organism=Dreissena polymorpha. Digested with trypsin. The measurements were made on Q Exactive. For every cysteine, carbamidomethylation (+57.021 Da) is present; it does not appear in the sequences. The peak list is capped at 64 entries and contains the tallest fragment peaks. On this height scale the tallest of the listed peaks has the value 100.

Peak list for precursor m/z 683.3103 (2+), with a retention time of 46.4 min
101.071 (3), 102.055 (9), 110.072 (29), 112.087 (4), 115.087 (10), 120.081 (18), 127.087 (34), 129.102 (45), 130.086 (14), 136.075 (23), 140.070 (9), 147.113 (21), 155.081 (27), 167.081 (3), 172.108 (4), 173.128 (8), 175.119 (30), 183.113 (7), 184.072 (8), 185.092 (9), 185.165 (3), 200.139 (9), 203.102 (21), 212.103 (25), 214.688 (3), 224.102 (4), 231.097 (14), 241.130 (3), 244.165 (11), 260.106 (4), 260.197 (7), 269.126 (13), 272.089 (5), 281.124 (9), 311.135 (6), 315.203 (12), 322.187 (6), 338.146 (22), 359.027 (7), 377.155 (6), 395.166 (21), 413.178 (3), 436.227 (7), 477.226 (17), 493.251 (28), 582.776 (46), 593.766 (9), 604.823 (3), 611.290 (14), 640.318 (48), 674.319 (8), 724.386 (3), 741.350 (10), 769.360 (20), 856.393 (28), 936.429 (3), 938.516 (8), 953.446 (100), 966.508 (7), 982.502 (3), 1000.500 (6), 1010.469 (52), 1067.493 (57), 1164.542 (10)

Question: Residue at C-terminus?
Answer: R, that is, arginine.

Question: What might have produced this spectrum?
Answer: GSGPGGPSEFGGGFR
P(correct): 0.99
Next best: nothing close

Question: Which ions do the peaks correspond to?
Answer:
- 175.119: y1
- 322.187: y2
- 436.227: y4
- 493.251: y5
- 640.318: y6
- 769.360: y7
- 856.393: y8
- 953.446: y9
- 477.226: y9++
- 1010.469: y10
- 1067.493: y11
- 1164.542: y12
- 582.776: y12++
- 611.290: y13++
- 413.178: b6
- 936.429: y9-NH3
- 184.072: b3-H2O
- 281.124: b4-H2O
- 338.146: b5-H2O
- 395.166: b6-H2O
- 127.087: internal GP-CO
- 155.081: internal GP
- 167.081: internal PS-H2O
- 185.092: internal PS
- 212.103: internal GPG
- 269.126: internal GPGG
- 102.055: Imm-E
- 112.087: Imm-R-NH3
- 120.081: Imm-F